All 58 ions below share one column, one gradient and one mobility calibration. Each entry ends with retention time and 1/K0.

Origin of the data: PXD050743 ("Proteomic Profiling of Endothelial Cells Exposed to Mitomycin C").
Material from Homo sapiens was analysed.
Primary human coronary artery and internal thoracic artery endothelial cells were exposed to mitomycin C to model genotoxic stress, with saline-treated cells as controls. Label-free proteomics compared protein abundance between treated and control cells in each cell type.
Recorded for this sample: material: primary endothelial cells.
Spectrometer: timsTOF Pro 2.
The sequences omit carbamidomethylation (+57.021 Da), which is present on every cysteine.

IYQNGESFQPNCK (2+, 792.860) RT 13.9 min; 1/K0 = 1.001
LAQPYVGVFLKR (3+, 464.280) RT 37.0 min; 1/K0 = 0.781
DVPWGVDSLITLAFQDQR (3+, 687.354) RT 63.0 min; 1/K0 = 0.916
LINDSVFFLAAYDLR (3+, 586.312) RT 61.4 min; 1/K0 = 0.875
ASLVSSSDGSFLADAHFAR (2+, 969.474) RT 39.9 min; 1/K0 = 1.214
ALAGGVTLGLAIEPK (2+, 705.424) RT 47.1 min; 1/K0 = 1.083
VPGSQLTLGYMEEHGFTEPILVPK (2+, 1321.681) RT 54.7 min; 1/K0 = 1.445
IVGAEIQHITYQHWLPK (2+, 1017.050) RT 38.3 min; 1/K0 = 1.226
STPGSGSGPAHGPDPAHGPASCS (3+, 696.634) RT 9.1 min; 1/K0 = 0.836
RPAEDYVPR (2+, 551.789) RT 10.4 min; 1/K0 = 0.847
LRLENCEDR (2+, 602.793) RT 9.1 min; 1/K0 = 0.906
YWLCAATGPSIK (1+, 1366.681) RT 35.0 min; 1/K0 = 1.553
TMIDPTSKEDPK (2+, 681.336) RT 11.3 min; 1/K0 = 0.982
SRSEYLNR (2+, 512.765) RT 7.1 min; 1/K0 = 0.848
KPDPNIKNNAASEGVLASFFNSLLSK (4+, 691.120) RT 60.8 min; 1/K0 = 0.971
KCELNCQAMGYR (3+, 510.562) RT 12.9 min; 1/K0 = 0.760
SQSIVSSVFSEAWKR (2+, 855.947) RT 46.4 min; 1/K0 = 1.132
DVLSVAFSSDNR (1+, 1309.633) RT 36.0 min; 1/K0 = 1.555
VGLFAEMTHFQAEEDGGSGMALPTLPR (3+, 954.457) RT 57.4 min; 1/K0 = 1.165
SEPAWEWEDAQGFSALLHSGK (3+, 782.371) RT 54.4 min; 1/K0 = 1.004
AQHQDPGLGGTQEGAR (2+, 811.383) RT 7.7 min; 1/K0 = 0.992
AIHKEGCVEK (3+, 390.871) RT 5.2 min; 1/K0 = 0.706
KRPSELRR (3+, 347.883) RT 1.9 min; 1/K0 = 0.662
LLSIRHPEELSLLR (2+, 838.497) RT 37.1 min; 1/K0 = 1.107
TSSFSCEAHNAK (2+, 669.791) RT 6.8 min; 1/K0 = 0.963
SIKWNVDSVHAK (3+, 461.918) RT 16.5 min; 1/K0 = 0.792
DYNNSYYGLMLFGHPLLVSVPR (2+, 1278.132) RT 61.3 min; 1/K0 = 1.463
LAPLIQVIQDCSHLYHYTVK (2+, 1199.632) RT 53.3 min; 1/K0 = 1.380
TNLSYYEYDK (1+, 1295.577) RT 18.9 min; 1/K0 = 1.544
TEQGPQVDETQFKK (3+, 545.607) RT 12.3 min; 1/K0 = 0.800
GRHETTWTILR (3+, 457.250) RT 20.0 min; 1/K0 = 0.760
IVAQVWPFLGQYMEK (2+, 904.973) RT 59.8 min; 1/K0 = 1.108
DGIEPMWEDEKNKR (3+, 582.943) RT 19.2 min; 1/K0 = 0.810
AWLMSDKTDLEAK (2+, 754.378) RT 27.9 min; 1/K0 = 1.044
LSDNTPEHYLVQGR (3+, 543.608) RT 20.5 min; 1/K0 = 0.795
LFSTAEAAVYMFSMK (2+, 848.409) RT 58.2 min; 1/K0 = 1.160
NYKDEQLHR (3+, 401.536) RT 6.3 min; 1/K0 = 0.689
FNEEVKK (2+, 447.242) RT 6.7 min; 1/K0 = 0.774
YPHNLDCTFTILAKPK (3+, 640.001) RT 34.2 min; 1/K0 = 0.908
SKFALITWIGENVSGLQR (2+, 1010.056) RT 58.0 min; 1/K0 = 1.154
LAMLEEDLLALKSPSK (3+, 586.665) RT 49.7 min; 1/K0 = 0.857
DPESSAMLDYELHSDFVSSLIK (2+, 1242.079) RT 57.8 min; 1/K0 = 1.404
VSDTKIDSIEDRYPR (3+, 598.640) RT 16.4 min; 1/K0 = 0.877
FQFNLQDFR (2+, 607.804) RT 47.8 min; 1/K0 = 0.914
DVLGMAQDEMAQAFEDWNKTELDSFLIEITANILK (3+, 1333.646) RT 64.4 min; 1/K0 = 1.257
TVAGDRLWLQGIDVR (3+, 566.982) RT 41.8 min; 1/K0 = 0.827
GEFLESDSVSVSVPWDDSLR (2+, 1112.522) RT 54.2 min; 1/K0 = 1.196
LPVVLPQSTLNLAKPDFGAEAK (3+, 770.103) RT 51.9 min; 1/K0 = 0.991
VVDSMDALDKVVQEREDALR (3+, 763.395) RT 42.1 min; 1/K0 = 0.995
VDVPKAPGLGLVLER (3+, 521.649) RT 44.4 min; 1/K0 = 0.745
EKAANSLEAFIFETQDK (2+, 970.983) RT 47.3 min; 1/K0 = 1.132
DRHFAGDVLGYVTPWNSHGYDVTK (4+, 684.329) RT 44.1 min; 1/K0 = 0.937
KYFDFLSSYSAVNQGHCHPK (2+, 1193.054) RT 32.9 min; 1/K0 = 1.385
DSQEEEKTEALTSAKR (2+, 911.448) RT 9.2 min; 1/K0 = 1.088
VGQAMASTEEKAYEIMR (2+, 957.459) RT 29.1 min; 1/K0 = 1.182
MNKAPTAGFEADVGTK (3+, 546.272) RT 17.6 min; 1/K0 = 0.756
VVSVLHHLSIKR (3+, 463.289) RT 17.4 min; 1/K0 = 0.718
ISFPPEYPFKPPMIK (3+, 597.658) RT 51.4 min; 1/K0 = 0.770